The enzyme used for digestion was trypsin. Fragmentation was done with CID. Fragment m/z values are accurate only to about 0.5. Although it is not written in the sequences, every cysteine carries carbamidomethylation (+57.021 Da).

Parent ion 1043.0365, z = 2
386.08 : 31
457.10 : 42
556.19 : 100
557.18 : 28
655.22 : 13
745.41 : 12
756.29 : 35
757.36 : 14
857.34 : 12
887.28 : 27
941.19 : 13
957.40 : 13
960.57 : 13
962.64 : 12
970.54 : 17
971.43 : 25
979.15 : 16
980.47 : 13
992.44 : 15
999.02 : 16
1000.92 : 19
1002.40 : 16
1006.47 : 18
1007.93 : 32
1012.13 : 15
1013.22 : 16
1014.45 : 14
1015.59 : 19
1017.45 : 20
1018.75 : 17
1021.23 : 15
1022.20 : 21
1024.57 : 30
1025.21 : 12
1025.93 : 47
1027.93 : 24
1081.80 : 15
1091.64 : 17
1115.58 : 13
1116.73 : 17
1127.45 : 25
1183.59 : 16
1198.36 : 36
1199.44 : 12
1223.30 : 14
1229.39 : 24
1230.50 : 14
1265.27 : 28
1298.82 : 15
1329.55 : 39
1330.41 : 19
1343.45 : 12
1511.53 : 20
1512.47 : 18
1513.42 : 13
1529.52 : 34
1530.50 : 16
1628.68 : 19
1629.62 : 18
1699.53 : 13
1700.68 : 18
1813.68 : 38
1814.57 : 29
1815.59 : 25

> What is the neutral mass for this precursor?
The m/z less the proton mass (1.00728), all multiplied by 2, is 2084.058 Da.

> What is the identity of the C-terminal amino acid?
The residue is arginine (R).

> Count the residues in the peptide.
20 residues long.

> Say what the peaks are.
386.08 is y3; 457.10 is y4; 556.19 is y5; 655.22 is y6; 756.29 is y7; 887.28 is y8; 1229.39 is y11; 979.15 is y18^2+; 1007.93 is y19^2+; 971.43 is b10; 1198.36 is b12; 1329.55 is b13; 1529.52 is b15; 1628.68 is b16; 1699.53 is b17; 1813.68 is b18; 1511.53 is b15-H2O; 557.18 is y5 M+1; 757.36 is y7 M+1; 1199.44 is b12 M+1; 1230.50 is y11 M+1; 1330.41 is b13 M+1; 1512.47 is b15-H2O M+1; 1530.50 is b15 M+1; 1629.62 is b16 M+1; 1814.57 is b18 M+1

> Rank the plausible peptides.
{"AGELTAAELDNLMTVVANPR": "99%"}

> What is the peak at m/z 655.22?
m/z 655.22 represents y6, namely the last 6 residues (VVANPR), charge 1+.